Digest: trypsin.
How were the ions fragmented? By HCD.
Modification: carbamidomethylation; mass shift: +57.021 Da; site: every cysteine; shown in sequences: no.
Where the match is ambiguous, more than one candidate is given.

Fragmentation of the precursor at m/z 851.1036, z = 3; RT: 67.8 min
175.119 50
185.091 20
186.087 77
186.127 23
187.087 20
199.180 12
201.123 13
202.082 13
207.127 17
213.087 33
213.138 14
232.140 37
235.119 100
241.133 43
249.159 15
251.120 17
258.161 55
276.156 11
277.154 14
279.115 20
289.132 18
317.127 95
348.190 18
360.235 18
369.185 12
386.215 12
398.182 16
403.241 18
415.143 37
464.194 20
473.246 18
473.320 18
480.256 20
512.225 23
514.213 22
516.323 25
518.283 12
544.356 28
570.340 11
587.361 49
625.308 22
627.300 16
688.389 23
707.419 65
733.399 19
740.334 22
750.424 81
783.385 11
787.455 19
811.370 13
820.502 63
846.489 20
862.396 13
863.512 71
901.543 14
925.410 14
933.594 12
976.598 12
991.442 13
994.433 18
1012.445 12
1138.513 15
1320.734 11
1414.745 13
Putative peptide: NAMFVPH[Oxidation]YNLNANSVLYALK[Carbamyl]GR
Confidence: long shot
Not ruled out: NAMFVP[Oxidation]HYNLNANSVLYALK[Carbamyl]GR - long shot
The site of the modification is ambiguous.
Labelled peaks for the first candidate:
  175.119 y1
  186.087 b2
  232.140 y2
  289.132 a3
  317.127 b3
  348.190 internal-LYA
  386.215 y3-NH3
  398.182 b7-H2O^2+
  403.241 y3
  464.194 b4
  516.323 y4
  570.340 y5-NH3
  587.361 y5
  733.399 y6-NH3
  750.424 y6
  846.489 y7-NH3
  863.512 y7